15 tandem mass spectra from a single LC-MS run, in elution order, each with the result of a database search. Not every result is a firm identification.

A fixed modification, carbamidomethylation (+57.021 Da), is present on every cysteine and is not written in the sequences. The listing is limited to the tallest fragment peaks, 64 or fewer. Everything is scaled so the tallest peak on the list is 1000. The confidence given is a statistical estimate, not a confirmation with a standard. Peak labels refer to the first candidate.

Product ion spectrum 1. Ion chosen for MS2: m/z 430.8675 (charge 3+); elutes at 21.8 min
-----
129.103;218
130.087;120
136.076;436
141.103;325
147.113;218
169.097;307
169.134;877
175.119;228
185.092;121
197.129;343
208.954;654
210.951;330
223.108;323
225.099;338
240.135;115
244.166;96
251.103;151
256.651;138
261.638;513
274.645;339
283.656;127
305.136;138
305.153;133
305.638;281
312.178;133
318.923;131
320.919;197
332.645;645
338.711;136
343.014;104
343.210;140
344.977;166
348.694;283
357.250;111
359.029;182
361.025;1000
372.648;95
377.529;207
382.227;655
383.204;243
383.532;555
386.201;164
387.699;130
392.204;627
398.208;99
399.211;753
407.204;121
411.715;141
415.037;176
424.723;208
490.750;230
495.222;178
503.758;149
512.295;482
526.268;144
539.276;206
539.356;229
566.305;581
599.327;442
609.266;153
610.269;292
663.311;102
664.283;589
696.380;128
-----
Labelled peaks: {"175.12": "y1", "312.18": "y2", "399.21": "y3", "512.30": "y4", "256.65": "y4(2+)", "599.33": "y5", "696.38": "y6", "348.69": "y6(2+)", "169.10": "b2", "240.14": "b3", "383.20": "y7-98(2+)", "141.10": "a2", "398.21": "prec-98(3+)"}
Proposed sequence: PAASTS[Phospho]PSLSHR
Estimated confidence: leaning
Competing matches: PAAS[Phospho]TSPSLSHR, doubtful
These differ only in where the modification sits.
Protein's organism: Homo sapiens

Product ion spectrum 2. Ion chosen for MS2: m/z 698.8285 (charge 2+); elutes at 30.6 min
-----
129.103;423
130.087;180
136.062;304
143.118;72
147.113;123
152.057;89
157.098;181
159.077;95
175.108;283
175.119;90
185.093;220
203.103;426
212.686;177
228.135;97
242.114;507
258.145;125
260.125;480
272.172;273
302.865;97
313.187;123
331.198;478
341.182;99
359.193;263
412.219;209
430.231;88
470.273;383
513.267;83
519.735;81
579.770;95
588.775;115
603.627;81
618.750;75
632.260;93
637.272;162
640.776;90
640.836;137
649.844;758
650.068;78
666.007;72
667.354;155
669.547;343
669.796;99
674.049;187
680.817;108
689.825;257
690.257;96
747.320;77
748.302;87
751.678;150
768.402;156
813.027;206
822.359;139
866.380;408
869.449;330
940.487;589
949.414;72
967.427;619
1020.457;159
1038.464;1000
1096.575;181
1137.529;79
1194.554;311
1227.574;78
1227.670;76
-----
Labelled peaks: {"175.12": "y1", "272.17": "y2", "470.27": "y4", "637.27": "y5", "866.38": "y7", "967.43": "y8", "1038.46": "y9", "519.74": "y9(2+)", "1137.53": "y10", "1194.55": "y11", "203.10": "b2", "260.13": "b3", "359.19": "b4", "430.23": "b5", "667.35": "y6-98", "747.32": "y6-18", "748.30": "y6-17", "768.40": "y7-98", "869.45": "y8-98", "949.41": "y8-18", "940.49": "y9-98", "1020.46": "y9-18", "1096.58": "y11-98", "588.78": "y11-18(2+)", "185.09": "b2-18", "242.11": "b3-18", "341.18": "b4-18", "412.22": "b5-18", "513.27": "b6-18", "175.11": "a2", "331.20": "a4", "649.84": "prec-98(2+)", "689.83": "prec-18(2+)", "129.10": "int GV-28", "157.10": "int GV", "159.08": "int TG", "228.14": "int GVA", "258.15": "int TGV"}
Proposed sequence: TTGVATTQS[Phospho]PTPR
Estimated confidence: confident
Mods: phosphorylation on S9
Chemical formula: C54H94N17O24P
Intensity explained: 76%
Protein's organism: Homo sapiens
Order not fixed by the main ion series: T7-Q8, P10-T11

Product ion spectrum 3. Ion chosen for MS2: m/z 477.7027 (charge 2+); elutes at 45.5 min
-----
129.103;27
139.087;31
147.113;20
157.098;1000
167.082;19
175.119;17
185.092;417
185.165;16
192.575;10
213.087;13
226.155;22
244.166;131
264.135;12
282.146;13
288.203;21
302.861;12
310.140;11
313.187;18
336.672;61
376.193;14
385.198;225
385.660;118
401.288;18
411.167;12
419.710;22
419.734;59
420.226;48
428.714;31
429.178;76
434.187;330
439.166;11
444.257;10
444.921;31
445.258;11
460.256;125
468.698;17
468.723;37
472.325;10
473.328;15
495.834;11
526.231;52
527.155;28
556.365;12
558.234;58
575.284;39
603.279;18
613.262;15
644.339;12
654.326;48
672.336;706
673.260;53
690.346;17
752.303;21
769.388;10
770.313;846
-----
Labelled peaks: {"147.11": "y1", "244.17": "y2", "411.17": "y3", "558.23": "y4", "673.26": "y5", "770.31": "y6", "385.66": "y6(2+)", "434.19": "y7(2+)", "185.09": "b2", "282.15": "b3", "129.10": "y1-18", "226.16": "y2-18", "313.19": "y3-98", "460.26": "y4-98", "575.28": "y5-98", "672.34": "y6-98", "752.30": "y6-18", "336.67": "y6-98(2+)", "769.39": "y7-98", "385.20": "y7-98(2+)", "167.08": "b2-18", "264.14": "b3-18", "526.23": "b5-18", "613.26": "b6-98", "157.10": "a2", "428.71": "prec-98(2+)", "468.70": "prec-18(2+)", "213.09": "int PD", "310.14": "int PPD", "527.16": "int PDFS[Phospho]"}
Proposed sequence: SPPDFS[Phospho]PK
Estimated confidence: confident
Mods: phosphorylation on S6
Chemical formula: C40H60N9O16P
Intensity explained: 88%
Protein's organism: Homo sapiens
Order not fixed by the main ion series: none

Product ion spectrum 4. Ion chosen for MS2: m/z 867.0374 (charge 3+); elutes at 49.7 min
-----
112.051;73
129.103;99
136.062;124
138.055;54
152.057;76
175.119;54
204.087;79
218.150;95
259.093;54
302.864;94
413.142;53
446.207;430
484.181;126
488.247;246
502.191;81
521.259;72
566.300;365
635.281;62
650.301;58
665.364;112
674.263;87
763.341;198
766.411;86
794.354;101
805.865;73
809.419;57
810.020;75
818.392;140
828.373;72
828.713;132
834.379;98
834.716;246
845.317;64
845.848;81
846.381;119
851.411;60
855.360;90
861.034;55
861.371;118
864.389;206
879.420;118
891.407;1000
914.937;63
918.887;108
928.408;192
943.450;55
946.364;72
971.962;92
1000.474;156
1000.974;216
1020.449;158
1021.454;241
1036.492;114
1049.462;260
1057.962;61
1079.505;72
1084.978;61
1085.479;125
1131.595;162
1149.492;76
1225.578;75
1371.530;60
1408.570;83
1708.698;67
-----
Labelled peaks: {"175.12": "y1", "488.25": "y4", "1131.60": "y10", "566.30": "y10(2+)", "928.41": "y20(2+)", "1049.46": "y24(2+)", "1084.98": "y25(2+)", "502.19": "b7", "879.42": "y20-98(2+)", "914.94": "y21-98(2+)", "943.45": "y22-98(2+)", "971.96": "y23-98(2+)", "1000.47": "y24-98(2+)", "1079.51": "y26-98(2+)", "413.14": "b6-18", "484.18": "b7-18", "834.38": "prec-98(3+)", "861.03": "prec-18(3+)", "834.72": "prec-98(3+) 13C", "861.37": "prec-18(3+) 13C", "1000.97": "y24-98(2+) 13C", "1085.48": "y25(2+) 13C"}
Proposed sequence: GDGGGSAGGGAGGGSGGGAGS[Phospho]PPQAHLPSER
Estimated confidence: leaning
Competing matches: GDGGGSAGGGAGGGS[Phospho]GGGAGSPPQAHLPSER, doubtful
These differ only in where the modification sits.
Protein's organism: Homo sapiens

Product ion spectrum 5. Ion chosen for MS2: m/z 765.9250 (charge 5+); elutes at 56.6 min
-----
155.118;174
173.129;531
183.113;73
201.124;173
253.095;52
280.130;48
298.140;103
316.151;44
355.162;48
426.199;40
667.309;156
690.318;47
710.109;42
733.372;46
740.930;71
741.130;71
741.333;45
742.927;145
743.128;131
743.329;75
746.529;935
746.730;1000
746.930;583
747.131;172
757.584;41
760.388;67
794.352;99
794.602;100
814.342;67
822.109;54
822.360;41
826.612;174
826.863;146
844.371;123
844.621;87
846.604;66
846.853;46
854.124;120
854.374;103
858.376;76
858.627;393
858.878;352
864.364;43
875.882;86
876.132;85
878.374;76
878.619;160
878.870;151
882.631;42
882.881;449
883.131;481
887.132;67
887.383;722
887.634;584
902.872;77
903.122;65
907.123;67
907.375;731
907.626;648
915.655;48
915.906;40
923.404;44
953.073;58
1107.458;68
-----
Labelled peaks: {"690.32": "y7", "667.31": "y12(2+)", "923.40": "y18(2+)", "201.12": "b2", "316.15": "b3", "183.11": "b2-18", "298.14": "b3-18", "355.16": "b4-18", "426.20": "b5-18", "173.13": "a2"}
Proposed sequence: SLDGAEFSRPAS[Phospho]VSEN[Deamidated]HDAGPDGDKRDEDGESGGQR
Estimated confidence: doubtful
Competing matches: SLDGAEFS[Phospho]RPASVSENHDAGPDGDKRDEDGESGGQR picked at isotope +1, doubtful; SLDGAEFSRPAS[Phospho]VSENHDAGPDGDKRDEDGESGGQR picked at isotope +1, doubtful; SLDGAEFSRPASVS[Phospho]ENHDAGPDGDKRDEDGESGGQR picked at isotope +1, doubtful

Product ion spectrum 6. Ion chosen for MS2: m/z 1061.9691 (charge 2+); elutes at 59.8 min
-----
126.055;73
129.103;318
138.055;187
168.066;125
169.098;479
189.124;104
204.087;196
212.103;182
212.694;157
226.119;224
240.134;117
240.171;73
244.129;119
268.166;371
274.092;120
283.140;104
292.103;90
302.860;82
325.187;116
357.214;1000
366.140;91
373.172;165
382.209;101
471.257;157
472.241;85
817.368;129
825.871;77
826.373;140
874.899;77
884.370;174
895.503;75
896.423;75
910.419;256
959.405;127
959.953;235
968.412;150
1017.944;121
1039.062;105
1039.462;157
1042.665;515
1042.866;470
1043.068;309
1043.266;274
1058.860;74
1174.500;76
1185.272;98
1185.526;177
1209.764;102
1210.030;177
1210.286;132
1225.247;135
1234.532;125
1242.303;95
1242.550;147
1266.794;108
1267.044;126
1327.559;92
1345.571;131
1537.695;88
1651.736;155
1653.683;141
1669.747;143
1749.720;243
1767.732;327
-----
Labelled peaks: {"189.12": "y2", "357.21": "y4", "471.26": "y5", "959.41": "b10", "1174.50": "b13", "1234.53": "y13-17", "240.13": "b2-18"}
Proposed sequence: EKEAAGGNDSSGATS[Phospho]PINPAVA
Estimated confidence: tentative
Competing matches: EKEAAGGNDSSGAT[Phospho]SPINPAVA, doubtful
These differ only in where the modification sits.

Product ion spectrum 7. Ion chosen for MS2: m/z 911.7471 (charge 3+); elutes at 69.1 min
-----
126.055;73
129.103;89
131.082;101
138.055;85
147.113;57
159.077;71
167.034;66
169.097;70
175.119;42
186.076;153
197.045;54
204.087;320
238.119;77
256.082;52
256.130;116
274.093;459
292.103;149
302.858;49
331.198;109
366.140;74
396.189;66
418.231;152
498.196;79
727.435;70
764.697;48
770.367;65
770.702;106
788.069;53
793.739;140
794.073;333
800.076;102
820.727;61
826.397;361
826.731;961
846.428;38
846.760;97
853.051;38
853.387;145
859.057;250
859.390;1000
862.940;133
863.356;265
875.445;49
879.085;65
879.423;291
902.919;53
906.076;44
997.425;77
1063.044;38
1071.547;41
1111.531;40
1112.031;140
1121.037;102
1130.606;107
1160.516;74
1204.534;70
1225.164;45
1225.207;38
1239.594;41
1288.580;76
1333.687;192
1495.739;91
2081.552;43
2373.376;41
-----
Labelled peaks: {"147.11": "y1", "331.20": "y3", "418.23": "y4", "727.44": "y7", "1160.52": "y20(2+)", "859.06": "y23(3+)", "159.08": "b2", "256.13": "b3", "129.10": "y1-18", "1111.53": "y20-98(2+)", "238.12": "b3-18", "396.19": "b5-18", "131.08": "a2", "879.09": "prec-98(3+)", "906.08": "prec-17(3+)"}
Proposed sequence: SAPASPVQS[Phospho]PAKEAET[Phospho]KS[Phospho]PLVSPSK
Estimated confidence: tentative
Competing matches: SAPAS[Phospho]PVQS[Phospho]PAKEAETKS[Phospho]PLVSPSK, doubtful; SAPAS[Phospho]PVQSPAKEAET[Phospho]KS[Phospho]PLVSPSK, doubtful
These differ only in where the modification sits.

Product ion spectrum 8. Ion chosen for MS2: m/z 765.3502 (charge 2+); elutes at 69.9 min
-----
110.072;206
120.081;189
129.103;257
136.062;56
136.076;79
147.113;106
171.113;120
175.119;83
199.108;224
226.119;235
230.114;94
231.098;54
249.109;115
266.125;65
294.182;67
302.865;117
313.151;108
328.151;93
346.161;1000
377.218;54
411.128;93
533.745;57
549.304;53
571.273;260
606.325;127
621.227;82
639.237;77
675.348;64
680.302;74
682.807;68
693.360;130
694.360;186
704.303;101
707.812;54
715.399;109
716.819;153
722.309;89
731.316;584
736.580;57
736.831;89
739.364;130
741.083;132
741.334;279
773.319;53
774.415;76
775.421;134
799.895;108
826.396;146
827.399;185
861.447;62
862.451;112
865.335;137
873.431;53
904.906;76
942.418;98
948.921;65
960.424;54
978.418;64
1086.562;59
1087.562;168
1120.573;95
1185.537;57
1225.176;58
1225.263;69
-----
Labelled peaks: {"249.11": "y2", "346.16": "y3", "571.27": "y5", "739.36": "y7", "826.40": "y8", "230.11": "b2", "411.13": "b3", "704.30": "b6", "231.10": "y2-18", "328.15": "y3-18", "313.15": "b3-98", "606.33": "b6-98", "693.36": "b7-98", "773.32": "b7-18", "861.45": "b9-98", "1086.56": "b11-98", "294.18": "int PPV", "549.30": "int PPVSPA"}
Proposed sequence: TQT[Phospho]PPVSPAPQPTE
Estimated confidence: confident
Mods: phosphorylation on T3
Chemical formula: C63H101N16O26P
Intensity explained: 33%
Protein's organism: Homo sapiens
Order not fixed by the main ion series: T1-Q2, P4-V6, P8-A9, P10-Q11, T13-E14

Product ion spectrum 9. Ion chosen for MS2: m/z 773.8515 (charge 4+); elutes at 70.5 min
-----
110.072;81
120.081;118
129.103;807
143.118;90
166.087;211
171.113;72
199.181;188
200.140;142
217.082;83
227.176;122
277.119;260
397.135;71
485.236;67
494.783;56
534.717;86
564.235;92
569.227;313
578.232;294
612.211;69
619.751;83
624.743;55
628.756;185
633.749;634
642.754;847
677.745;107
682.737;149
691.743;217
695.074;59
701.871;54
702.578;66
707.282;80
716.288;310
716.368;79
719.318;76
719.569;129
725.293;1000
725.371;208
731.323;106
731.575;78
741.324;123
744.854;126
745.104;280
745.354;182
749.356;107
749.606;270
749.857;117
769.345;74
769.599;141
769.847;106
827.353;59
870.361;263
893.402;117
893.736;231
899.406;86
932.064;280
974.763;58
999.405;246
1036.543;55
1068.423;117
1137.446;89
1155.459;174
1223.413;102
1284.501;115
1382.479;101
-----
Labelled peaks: {"485.24": "y4", "932.06": "y24(3+)", "974.76": "y25(3+)", "731.32": "y25(4+)", "171.11": "b2", "494.78": "b9(2+)", "701.87": "b13(2+)", "827.35": "y8-98", "143.12": "a2", "749.36": "prec-98(4+)", "769.35": "prec-18(4+)", "769.60": "prec-17(4+)", "110.07": "H immonium", "731.58": "y25(4+) 13C", "749.61": "prec-98(4+) 13C", "749.86": "prec-98(4+) 13C2", "769.85": "prec-17(4+) 13C"}
Proposed sequence: VAKPDLVHQEAVDKEESYES[Phospho]SGEHESL
Estimated confidence: doubtful
Competing matches: VAKPDLVHQEAVDKEESY[Phospho]ESSGEHESL, doubtful; VAKPDLVHQEAVDKEESYESS[Phospho]GEHESL, doubtful; VAKPDLVHQEAVDKEES[Phospho]YESSGEHESL, doubtful
These differ only in where the modification sits.

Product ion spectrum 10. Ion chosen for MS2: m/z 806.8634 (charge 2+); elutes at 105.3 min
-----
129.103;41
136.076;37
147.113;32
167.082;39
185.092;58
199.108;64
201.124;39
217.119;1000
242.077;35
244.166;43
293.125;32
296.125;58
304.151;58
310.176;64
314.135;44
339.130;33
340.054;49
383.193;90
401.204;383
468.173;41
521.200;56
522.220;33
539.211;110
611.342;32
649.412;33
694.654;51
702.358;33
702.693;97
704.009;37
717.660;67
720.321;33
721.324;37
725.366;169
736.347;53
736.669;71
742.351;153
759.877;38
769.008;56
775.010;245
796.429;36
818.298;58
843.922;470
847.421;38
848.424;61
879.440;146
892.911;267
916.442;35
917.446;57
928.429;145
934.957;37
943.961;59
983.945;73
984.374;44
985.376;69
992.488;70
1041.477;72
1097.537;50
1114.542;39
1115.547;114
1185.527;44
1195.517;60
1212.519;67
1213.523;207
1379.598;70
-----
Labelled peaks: {"217.12": "y2", "304.15": "y3", "401.20": "y4", "611.34": "y6", "818.30": "b7", "1212.52": "b11", "199.11": "y2-18", "383.19": "y4-18", "720.32": "b7-98", "984.37": "b9-18", "1114.54": "b11-98", "296.13": "int EPS-18", "314.14": "int EPS"}
Proposed sequence: T[Phospho]PSPPEEPSPLPSPT
Estimated confidence: tentative
Competing matches: TPS[Phospho]PPEEPSPLPSPT, doubtful; TPSPPEEPS[Phospho]PLPSPT, doubtful
These differ only in where the modification sits.
Protein's organism: Homo sapiens

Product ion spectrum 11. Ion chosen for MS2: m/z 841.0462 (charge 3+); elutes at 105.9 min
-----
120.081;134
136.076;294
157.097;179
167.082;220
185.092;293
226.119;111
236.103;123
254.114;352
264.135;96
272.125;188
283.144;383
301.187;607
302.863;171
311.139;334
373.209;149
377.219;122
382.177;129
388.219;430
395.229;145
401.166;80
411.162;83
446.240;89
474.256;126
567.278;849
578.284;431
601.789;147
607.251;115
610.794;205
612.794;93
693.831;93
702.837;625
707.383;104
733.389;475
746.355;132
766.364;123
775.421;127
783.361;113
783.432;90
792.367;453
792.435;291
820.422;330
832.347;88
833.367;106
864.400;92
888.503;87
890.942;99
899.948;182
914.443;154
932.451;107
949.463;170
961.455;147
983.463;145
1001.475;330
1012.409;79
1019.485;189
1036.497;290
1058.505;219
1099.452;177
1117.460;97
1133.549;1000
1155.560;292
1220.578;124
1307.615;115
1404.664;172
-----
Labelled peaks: {"301.19": "y3", "388.22": "y4", "733.39": "y7", "820.42": "y8", "949.46": "y9", "1036.50": "y10", "1133.55": "y11", "567.28": "y11(2+)", "1220.58": "y12", "610.79": "y12(2+)", "1307.62": "y13", "1404.66": "y14", "702.84": "y14(2+)", "746.36": "y15(2+)", "899.95": "y18(2+)", "311.14": "b2", "382.18": "b3", "1117.46": "b10", "601.79": "y12-18(2+)", "693.83": "y14-18(2+)", "890.94": "y18-18(2+)", "932.45": "b9-98", "1019.49": "b10-98", "1099.45": "b10-18", "283.14": "a2", "157.10": "int SP-28", "167.08": "int SP-18", "185.09": "int SP", "254.11": "int SPS-18", "272.13": "int SPS", "395.23": "int PPLS", "401.17": "int SPSE", "120.08": "F immonium", "136.08": "Y immonium"}
Proposed sequence: YFASSS[Phospho]PPLSPSSPSESPTFSPGK
Estimated confidence: leaning
Competing matches: YFASS[Phospho]SPPLSPSSPSESPTFSPGK, doubtful; YFAS[Phospho]SSPPLSPSSPSESPTFSPGK, doubtful
These differ only in where the modification sits.
Protein's organism: Homo sapiens

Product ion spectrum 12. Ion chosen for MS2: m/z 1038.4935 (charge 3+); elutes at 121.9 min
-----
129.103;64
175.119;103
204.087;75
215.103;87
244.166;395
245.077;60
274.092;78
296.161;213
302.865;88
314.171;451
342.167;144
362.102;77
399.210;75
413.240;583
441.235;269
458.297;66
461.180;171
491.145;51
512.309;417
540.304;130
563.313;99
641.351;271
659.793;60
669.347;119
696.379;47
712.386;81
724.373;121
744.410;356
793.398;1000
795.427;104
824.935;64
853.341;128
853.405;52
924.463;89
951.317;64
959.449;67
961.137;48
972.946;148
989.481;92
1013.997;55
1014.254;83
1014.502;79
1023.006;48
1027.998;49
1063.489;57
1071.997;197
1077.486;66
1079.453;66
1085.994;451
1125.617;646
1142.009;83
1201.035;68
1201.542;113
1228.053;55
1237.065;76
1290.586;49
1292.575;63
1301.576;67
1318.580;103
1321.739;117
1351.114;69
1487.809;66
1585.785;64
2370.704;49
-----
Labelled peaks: nothing assigned
Proposed sequence: not identified

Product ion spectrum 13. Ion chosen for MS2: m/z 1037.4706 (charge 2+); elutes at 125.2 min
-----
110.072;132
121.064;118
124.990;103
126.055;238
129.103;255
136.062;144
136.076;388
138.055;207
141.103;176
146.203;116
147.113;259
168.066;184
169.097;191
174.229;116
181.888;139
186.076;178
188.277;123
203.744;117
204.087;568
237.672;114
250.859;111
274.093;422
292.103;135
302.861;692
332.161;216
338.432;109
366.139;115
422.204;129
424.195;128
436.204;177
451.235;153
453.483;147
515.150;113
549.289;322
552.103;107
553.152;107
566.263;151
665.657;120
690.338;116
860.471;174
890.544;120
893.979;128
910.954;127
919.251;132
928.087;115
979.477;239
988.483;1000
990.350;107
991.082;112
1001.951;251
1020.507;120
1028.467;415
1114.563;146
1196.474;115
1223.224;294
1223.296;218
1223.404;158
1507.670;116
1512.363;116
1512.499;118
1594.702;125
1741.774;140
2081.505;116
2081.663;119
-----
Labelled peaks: {"147.11": "y1", "436.20": "y4", "549.29": "y5", "860.47": "y8", "169.10": "b2", "332.16": "b3", "566.26": "b5", "129.10": "y1-18", "141.10": "a2", "136.08": "Y immonium"}
Proposed sequence: APYFSGSSTFS[Phospho]PTILSSDK picked at isotope +2
Estimated confidence: leaning
Competing matches: APYFSGSST[Phospho]FSPTILSSDK picked at isotope +2, doubtful; APYFSGSS[Phospho]TFSPTILSSDK picked at isotope +2, doubtful; APYFSGS[Phospho]STFSPTILSSDK picked at isotope +2, doubtful
These differ only in where the modification sits.
Protein's organism: Homo sapiens

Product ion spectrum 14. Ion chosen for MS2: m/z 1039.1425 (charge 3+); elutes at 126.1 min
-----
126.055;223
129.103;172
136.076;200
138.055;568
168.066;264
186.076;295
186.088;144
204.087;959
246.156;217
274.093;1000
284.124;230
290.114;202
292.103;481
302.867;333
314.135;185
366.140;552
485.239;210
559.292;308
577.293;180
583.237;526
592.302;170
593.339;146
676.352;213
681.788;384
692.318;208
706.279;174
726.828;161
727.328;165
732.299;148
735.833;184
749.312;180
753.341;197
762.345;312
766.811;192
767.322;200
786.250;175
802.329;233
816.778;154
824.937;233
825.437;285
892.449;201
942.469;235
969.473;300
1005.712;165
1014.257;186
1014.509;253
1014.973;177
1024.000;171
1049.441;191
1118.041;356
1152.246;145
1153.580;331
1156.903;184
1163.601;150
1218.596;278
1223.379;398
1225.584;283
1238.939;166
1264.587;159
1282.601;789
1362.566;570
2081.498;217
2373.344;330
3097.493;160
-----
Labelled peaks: {"559.29": "y5", "969.47": "y9", "485.24": "y9(2+)", "1362.57": "y12", "681.79": "y12(2+)", "583.24": "b6", "767.32": "b8", "129.10": "y1-18", "1264.59": "y12-98", "749.31": "b8-18"}
Proposed sequence: PSPEGDPSPPPPPMSALVPDT[Phospho]PPDTPPAM[Oxidation]K
Estimated confidence: tentative

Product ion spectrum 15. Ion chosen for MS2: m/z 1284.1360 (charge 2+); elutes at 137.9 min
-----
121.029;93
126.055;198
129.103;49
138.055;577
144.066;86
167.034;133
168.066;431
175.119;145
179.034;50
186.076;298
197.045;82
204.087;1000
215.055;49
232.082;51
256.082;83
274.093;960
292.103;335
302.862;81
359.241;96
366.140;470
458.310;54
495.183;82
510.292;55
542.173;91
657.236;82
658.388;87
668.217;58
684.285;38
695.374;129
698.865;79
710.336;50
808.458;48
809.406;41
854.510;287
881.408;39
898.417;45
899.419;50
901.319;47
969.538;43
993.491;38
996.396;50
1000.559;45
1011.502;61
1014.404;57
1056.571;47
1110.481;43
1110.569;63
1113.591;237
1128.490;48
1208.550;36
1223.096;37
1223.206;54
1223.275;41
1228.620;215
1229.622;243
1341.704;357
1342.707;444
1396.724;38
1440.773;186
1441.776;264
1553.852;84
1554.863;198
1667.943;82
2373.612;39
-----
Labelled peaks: {"175.12": "y1", "359.24": "y3", "458.31": "y4", "658.39": "y6", "854.51": "y8", "969.54": "y9", "1056.57": "y10", "1113.59": "y11", "1228.62": "y12", "1341.70": "y13", "1440.77": "y14", "1553.85": "y15", "901.32": "b8", "1014.40": "b9", "996.40": "b9-18", "1208.55": "b11-18", "1229.62": "y12 13C", "1342.71": "y13 13C", "1441.78": "y14 13C"}
Proposed sequence: T[Phospho]LSSSDTELLVLN[Deamidated]GSDPVAEVAIR
Estimated confidence: fairly confident
Mods: phosphorylation on T1 and deamidation on N13
Chemical formula: C106H180N27O44P
Intensity explained: 31%
Protein's organism: Homo sapiens
Order not fixed by the main ion series: T1-E8, P17-V18, A19-E20, A22-I23

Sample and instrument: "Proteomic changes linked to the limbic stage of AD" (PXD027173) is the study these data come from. Biological source: Homo sapiens. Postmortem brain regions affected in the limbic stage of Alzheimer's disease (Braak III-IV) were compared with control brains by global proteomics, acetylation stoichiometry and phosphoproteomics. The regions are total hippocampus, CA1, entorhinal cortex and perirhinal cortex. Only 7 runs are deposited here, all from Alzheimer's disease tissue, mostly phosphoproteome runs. Sample conditions: material: brain tissue, entorhinal cortex; clinical group: Alzheimer's disease (Braak stage III-IV); extract: Fe(III)-IMAC phosphopeptide enrichment. Protein cleavage by trypsin. Precursors were fragmented using HCD; instrument: Q Exactive HF.